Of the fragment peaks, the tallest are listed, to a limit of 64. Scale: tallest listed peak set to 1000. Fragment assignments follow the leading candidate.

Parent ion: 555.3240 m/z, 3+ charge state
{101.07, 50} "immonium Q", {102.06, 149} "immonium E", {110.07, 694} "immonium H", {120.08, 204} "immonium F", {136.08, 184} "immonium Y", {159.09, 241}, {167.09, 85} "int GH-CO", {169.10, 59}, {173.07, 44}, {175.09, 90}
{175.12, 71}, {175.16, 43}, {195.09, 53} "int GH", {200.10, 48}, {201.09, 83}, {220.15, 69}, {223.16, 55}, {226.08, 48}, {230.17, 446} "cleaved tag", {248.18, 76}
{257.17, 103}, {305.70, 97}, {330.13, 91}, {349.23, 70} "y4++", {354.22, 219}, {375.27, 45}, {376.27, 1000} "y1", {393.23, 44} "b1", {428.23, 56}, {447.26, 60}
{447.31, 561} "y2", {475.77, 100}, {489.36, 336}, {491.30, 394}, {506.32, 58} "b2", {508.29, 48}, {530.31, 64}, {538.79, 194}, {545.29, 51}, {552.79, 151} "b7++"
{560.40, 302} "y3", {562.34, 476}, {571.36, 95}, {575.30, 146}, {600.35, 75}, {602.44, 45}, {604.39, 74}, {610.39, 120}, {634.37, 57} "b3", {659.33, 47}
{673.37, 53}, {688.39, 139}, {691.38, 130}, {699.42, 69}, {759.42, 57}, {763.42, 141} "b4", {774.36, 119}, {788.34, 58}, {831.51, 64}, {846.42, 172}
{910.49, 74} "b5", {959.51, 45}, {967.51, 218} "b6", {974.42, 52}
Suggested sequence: (tmt)-YIQEFGHIAK(tmt)
Estimated confidence: 99%
PTMs: a TMT 6/10/11-plex tag on the N-terminus and a TMT 6/10/11-plex tag on K10; Chemical formula: C73[13C]8H124N16[15N]2O19; Cleavages seen: 9 of 9; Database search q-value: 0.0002; Order taken from the database: none

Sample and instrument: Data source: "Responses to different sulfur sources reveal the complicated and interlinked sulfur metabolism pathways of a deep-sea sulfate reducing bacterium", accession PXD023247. Organism: Oceanidesulfovibrio marinus. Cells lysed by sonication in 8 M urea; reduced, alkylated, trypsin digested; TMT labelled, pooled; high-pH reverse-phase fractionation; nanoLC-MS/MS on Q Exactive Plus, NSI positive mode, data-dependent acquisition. Experimental condition: run type: fraction series; strain: CS1; material: cells. Proteins were cut into peptides with trypsin. Instrument: Q Exactive Plus; fragmentation: HCD.